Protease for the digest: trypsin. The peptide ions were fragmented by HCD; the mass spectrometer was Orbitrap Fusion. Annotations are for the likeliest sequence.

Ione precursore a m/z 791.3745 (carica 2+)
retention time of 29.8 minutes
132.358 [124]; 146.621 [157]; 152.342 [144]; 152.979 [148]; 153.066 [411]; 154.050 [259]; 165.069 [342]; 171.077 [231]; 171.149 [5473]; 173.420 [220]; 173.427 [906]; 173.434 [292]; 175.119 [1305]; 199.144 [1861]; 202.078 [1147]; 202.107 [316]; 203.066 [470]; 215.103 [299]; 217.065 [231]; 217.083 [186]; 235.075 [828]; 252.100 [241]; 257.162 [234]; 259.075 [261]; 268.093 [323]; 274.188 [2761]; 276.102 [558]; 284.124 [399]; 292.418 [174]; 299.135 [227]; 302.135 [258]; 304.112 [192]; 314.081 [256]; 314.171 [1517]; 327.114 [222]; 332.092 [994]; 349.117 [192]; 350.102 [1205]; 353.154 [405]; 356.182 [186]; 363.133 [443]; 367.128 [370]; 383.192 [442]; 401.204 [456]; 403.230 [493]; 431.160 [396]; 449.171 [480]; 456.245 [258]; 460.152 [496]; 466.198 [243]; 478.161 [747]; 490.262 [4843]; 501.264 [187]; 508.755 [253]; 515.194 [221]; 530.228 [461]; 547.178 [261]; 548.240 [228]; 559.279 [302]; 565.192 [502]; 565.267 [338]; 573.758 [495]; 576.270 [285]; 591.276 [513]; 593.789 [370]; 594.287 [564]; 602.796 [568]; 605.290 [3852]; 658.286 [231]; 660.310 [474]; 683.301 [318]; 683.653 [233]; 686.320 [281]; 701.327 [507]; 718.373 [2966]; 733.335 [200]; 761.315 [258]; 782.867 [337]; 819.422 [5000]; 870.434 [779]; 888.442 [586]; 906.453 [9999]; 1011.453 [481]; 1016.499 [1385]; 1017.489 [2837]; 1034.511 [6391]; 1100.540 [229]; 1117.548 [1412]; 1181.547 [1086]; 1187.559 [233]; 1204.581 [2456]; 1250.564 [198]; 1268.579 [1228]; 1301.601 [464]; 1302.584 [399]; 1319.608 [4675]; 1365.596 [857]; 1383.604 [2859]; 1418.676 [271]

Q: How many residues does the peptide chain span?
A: A total of 14 residues.

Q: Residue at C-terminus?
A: The residue is arginine (R).

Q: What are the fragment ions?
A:
171.15  a2
175.12  y1
199.14  b2
203.07  int(DS)
215.10  int(VD)
217.07  int(SM[Oxidation]-H2O)
217.08  int(SE)
235.08  int(SM[Oxidation])
257.16  y2-NH3
274.19  y2
276.10  int(M[Oxidation]Q)
284.12  int(VDS-H2O)
302.14  int(VDS)
314.17  b3
332.09  int(DSM[Oxidation]-H2O)
350.10  int(DSM[Oxidation])
363.13  int(SM[Oxidation]Q)
383.19  b4-H2O
401.20  b4
403.23  y3
449.17  int(VDSM[Oxidation])
478.16  int(DSM[Oxidation]Q)
490.26  y4
508.76  y9-H2O++
530.23  b5-H2O
548.24  b5
559.28  y10-CH4SO++
591.28  y10++
605.29  y5
658.29  b6-H2O
683.30  y12-H2O++
718.37  y6
782.87  precursor-NH3++
819.42  y7
888.44  y8-H2O
906.45  y8
1016.50  y9-H2O
1017.49  y9-NH3
1034.51  y9
1117.55  y10-CH4SO
1181.55  y10
1204.58  y11-CH4SO
1250.56  y11-H2O
1268.58  y11
1319.61  y12-CH4SO
1365.60  y12-H2O
1383.60  y12
1418.68  y13-CH4SO

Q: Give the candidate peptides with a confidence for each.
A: VVDSM[Oxidation]QSTLDSEVR
Estimated probability: 99%
Not ruled out: none

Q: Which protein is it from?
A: Myosin heavy chain, fast skeletal muscle-like (LOC106593196, A0ABM3E517, Salmo salar), residues 1597 to 1610; the same sequence is also encoded elsewhere (other genes: 23).